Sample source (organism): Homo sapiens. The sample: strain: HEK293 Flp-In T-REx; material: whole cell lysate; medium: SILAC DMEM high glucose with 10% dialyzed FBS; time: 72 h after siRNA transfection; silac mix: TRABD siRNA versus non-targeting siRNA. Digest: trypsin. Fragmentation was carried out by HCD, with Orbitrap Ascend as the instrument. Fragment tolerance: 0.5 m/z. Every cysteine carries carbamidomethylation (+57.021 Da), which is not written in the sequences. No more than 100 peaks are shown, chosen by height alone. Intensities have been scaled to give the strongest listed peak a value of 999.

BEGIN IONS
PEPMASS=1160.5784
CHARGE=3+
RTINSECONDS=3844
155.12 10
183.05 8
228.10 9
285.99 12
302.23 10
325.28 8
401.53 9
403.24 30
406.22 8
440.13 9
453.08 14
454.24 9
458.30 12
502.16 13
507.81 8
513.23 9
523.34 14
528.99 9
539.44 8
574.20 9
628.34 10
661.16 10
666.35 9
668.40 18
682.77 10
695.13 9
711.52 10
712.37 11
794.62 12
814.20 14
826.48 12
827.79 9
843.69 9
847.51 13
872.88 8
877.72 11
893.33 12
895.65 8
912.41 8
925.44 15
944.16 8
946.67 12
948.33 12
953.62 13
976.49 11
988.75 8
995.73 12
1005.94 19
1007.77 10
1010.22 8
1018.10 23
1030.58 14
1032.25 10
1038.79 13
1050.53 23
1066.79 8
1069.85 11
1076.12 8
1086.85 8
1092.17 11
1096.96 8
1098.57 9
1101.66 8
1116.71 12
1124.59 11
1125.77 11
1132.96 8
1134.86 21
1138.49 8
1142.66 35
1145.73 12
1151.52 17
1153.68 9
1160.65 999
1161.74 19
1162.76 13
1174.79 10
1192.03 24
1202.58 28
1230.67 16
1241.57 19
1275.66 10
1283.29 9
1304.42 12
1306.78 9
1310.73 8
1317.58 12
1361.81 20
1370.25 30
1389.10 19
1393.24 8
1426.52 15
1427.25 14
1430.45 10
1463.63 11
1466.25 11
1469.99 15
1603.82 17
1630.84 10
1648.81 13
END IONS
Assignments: 155.12 -> y1; 325.28 -> y3; 668.40 -> y6; 1101.66 -> y11; 1202.58 -> y12; 1648.81 -> y16; 893.33 -> y17(2+); 1005.94 -> y19(2+); 1134.86 -> y21(2+); 1192.03 -> y22(2+); 1241.57 -> y23(2+); 1370.25 -> y25(2+); 1603.82 -> y30(2+); 628.34 -> b6; 513.23 -> a5
Sequences that fit:
1. WSGPLSLQEVDEQPQHPLHVTYAGAAVDELGK[Label:13C(6)15N(2)] (confidence 98%)
Formula: C149[13C]6H235N39[15N]2O50 | Matched intensity: 11% | Bonds covered: 14 of 31 | Order taken from the database: W1-S2, G3-S6, Q8-E9, E12-Q13, P14-Q15, P17-V20, Y22-A26, V27-E29, L30-G31